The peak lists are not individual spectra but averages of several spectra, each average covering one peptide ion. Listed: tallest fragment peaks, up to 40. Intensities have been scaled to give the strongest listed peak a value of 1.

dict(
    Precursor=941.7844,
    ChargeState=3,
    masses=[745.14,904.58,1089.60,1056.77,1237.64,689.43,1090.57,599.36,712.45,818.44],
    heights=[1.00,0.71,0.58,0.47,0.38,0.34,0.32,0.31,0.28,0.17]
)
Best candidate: SGPYGHIFRPDNFVFGQSGAGNNWAK, about even
Annotated peaks: 599.36: b_6, 689.43: y_6, 712.45: b_7, 745.14: b_13²⁺, 904.58: y_9, 1056.77: y_19²⁺, 1089.60: y_11, 1090.57: y_11 isotope

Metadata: The sample was prepared from Zea mays. Fragmentation | HCD. Fragments were measured at unit resolution, so match them within 0.5 m/z.